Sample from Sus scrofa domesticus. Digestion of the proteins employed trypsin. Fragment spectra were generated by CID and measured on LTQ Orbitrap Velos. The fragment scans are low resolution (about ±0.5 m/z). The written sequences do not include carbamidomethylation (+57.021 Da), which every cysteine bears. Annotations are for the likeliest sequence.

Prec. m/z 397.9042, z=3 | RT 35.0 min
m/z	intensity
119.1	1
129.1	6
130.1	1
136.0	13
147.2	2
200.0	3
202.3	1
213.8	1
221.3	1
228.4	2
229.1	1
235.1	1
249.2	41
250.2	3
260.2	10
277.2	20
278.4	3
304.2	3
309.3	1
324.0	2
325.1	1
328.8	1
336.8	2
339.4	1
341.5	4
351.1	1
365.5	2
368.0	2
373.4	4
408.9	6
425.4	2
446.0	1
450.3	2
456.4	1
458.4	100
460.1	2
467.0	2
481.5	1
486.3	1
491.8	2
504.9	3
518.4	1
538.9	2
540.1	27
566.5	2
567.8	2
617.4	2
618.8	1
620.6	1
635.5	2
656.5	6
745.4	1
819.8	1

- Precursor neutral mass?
  Using (m/z − 1.00728) × 3, the mass is 1190.691 Da.

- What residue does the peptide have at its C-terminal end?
  Lysine (K)

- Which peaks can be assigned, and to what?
  260.2 = y2 +LK, 617.4 = y5 +VEE, 373.4 = y6++ +K, 408.9 = y7++ +A, 458.4 = y8++ +V, 540.1 = y9++ +Y, 277.2 = b2 +LY, 467.0 = b8++, 129.1 = y1-H2O, 656.5 = b6-H2O, 249.2 = a2, 136.0 = imm(Y)

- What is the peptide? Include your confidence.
  LYVAKVEELK
How sure: 0.99
Other candidates: none close

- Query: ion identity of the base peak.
  The ion y8++ accounts for m/z 458.4: the last 8 residues (VAKVEELK), charge 2+.